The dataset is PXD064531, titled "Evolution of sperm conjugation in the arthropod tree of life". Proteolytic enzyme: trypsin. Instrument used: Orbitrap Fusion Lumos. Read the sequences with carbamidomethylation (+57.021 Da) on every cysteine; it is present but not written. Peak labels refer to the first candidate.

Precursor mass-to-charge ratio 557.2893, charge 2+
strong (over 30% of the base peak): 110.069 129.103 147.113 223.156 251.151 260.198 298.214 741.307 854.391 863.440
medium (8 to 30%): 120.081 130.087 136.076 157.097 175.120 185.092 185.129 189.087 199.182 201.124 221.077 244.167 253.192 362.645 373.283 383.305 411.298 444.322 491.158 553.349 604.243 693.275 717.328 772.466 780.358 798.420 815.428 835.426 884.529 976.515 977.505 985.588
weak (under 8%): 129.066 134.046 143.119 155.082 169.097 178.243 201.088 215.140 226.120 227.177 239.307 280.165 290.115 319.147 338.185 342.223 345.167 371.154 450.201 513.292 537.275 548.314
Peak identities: y7 (863.440), y2 (260.198), b7 (854.391), y1-H2O (129.103), immonium H (110.069), a2 (223.156), b6 (741.307), y1 (147.113), b2 (251.151), y3 (373.283), y1-NH3 (130.087), y8 (976.515), SCQD internal (491.158), LS internal (201.124), LI-CO internal (199.182), b6-NH3 2+ (362.645), b3 (338.185), b6 2+ (371.154), LI internal (227.177)
Putative IDs:
1. HLSCQDLIK, probability 0.99
Modifications: only the fixed ones | Elemental formula: C47H80N14O15S | Monoisotopic mass: 1112.5648 Da | Matched intensity: 51% | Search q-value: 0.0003 | Neutral mass: 1112.564 Da